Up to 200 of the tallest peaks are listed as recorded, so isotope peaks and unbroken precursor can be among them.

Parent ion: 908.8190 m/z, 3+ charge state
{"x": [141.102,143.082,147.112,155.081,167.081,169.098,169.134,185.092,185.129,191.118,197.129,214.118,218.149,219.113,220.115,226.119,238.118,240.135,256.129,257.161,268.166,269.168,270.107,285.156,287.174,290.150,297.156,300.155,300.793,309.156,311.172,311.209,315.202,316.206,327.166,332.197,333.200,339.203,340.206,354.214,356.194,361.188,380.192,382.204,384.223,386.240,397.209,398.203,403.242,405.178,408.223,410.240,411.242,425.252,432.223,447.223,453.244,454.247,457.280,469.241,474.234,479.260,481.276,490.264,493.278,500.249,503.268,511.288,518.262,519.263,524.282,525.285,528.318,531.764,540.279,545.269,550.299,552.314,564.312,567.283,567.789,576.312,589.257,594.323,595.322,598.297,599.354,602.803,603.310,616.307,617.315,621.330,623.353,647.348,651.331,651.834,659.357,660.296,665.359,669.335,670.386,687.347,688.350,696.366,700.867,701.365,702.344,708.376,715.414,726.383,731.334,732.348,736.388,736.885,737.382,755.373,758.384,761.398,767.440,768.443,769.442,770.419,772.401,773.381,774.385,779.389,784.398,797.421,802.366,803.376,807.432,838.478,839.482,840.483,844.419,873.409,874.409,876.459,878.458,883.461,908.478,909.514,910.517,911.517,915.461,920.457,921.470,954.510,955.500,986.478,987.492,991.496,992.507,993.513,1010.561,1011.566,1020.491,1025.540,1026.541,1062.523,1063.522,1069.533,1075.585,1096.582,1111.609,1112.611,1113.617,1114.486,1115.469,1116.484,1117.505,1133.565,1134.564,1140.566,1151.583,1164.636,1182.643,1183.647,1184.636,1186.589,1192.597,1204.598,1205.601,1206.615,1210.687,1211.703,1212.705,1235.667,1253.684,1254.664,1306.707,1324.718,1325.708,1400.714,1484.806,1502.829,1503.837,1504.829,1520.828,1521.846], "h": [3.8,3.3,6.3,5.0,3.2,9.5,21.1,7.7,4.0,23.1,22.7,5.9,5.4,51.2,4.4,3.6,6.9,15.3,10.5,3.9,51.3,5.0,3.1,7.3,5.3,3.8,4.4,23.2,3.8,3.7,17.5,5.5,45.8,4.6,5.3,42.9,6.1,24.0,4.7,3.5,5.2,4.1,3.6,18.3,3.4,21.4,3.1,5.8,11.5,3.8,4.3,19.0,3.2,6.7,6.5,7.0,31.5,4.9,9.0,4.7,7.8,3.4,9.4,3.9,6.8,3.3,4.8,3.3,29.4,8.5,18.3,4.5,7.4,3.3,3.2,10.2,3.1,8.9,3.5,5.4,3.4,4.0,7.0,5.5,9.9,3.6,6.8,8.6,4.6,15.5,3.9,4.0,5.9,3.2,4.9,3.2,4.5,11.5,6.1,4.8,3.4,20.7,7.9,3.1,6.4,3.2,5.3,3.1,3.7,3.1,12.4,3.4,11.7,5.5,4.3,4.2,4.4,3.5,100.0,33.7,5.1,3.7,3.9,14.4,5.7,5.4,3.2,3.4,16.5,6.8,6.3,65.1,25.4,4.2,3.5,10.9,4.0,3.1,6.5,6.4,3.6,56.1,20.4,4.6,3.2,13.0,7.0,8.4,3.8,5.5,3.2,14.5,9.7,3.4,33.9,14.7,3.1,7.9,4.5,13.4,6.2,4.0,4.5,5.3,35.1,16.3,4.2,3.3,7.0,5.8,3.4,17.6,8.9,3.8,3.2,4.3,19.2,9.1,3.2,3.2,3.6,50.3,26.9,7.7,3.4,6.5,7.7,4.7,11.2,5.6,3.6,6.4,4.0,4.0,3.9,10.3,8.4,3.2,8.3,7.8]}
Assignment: AFLADPSAFAAAAPVAAATTAAPAAAAAPAK - firm, 99%
Modifications: none
Calculated monoisotopic mass: 2723.4283 Da
Cleavages seen: 25 of 30
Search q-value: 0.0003
Measured neutral mass: 2723.435 Da
Order not shown by the fragments: A1-F2, A4-D5, P6-S7, P14-V15, T20-A21
Fragment ions: 767.44 y9 | 838.48 y10 | 268.17 int(APV) | 219.11 b2 | 1204.60 b13 | 315.20 y3 | 332.20 b3 | 1111.61 y13 | 1010.56 y12 | 768.44 y9 13C | 453.24 int(PAAAAA) | 518.26 b5 | 1205.60 b13 13C | 839.48 y10 13C | 339.20 int(AAPV) | 300.16 int(LAD) | 191.12 a2 | 197.13 int(PV) | 386.24 y4 | 169.13 int(PV-CO) | 1182.64 y14 | 410.24 int(PVAAA) | 1133.57 b12 | 311.17 int(AAAP) | 1112.61 y13 13C | 240.14 int(AAP) | 1011.57 y12 13C | 991.50 b10 | 773.38 b8 | 1062.52 b11 | 920.46 b9 | 1253.68 y15 | 256.13 int(PSA) | 1502.83 y18-H2O | 545.27 int(PSAFAA) | 992.51 b10 13C | 169.10 int(AP) | 1183.65 y14 13C | 457.28 y5 | 1134.56 b12 13C | 519.26 b5 13C | 1503.84 y18-H2O 13C | 1520.83 y18 | 474.23 int(PSAFA) | 185.09 int(PS) | 528.32 y6 | 285.16 int(AAAA) | 447.22 int(FLAD) | 238.12 int(PSA-H2O) | 599.35 y7 | 1324.72 y16 | 147.11 y1 | 1063.52 b11 13C | 333.20 b3 13C | 214.12 int(AAA) | 774.39 b8 13C | 218.15 y2 | 702.34 b7 | 769.44 y9 13C2 | 269.17 int(APV) 13C | 454.25 int(PAAAAA) 13C | 1235.67 y15-H2O | 340.21 int(AAPV) 13C | 316.21 y3 13C | 220.12 b2 13C | 1164.64 y14-H2O | 755.37 b8-H2O | 1113.62 y13 13C2 | 840.48 y10 13C2 | 361.19 int(AFAA) | 1400.71 b15 | 185.13 int(LA) | 490.26 a5 | 290.15 int(AFA) | 141.10 int(AP-CO) | 1306.71 y16-H2O | 993.51 b10 13C2 | 384.22 y9(2+) | 670.39 y8 | 500.25 b5-H2O | 511.29 y6-NH3 | 143.08 int(AA) | 1504.83 y18-H2O 13C2 | 411.24 int(PVAAA) 13C | 167.08 int(PS-H2O) | 1186.59 b13-H2O | 397.21 int(LADP)

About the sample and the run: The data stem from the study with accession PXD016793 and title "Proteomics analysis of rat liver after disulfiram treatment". Species sampled: Rattus norvegicus. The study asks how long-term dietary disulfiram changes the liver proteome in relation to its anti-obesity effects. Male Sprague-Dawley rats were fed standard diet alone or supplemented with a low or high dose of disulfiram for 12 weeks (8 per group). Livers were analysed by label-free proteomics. Experimental condition: strain: Sprague-Dawley; material: liver; treatment: disulfiram; dose: 100 mg/kg body weight; medium: standard diet; time: 12 weeks. Digestion enzyme: trypsin. How were the spectra acquired? On Q Exactive, using HCD.